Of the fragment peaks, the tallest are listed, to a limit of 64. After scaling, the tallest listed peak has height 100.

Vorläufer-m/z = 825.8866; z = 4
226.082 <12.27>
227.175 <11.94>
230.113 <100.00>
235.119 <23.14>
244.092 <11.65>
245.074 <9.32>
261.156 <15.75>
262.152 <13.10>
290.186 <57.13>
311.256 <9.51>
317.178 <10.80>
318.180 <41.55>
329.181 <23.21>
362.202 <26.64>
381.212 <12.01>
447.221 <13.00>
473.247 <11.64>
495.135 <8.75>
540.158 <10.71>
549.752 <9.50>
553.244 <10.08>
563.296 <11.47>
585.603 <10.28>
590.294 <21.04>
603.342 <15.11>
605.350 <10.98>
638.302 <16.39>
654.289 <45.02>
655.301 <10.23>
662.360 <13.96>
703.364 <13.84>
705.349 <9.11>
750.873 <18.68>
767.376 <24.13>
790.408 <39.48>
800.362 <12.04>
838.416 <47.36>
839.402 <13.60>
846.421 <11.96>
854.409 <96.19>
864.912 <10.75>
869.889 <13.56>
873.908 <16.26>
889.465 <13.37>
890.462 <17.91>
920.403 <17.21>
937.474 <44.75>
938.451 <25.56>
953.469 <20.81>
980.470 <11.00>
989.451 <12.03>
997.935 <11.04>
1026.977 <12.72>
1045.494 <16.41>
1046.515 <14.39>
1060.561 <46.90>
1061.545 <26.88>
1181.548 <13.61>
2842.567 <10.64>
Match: none found

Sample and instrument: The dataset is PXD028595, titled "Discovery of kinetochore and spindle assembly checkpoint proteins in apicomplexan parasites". Taxon: Plasmodium berghei anka. The sample: strain: ANKA; extract: immunoprecipitation (on-bead digest). The mass spectrometer was Q Exactive HF.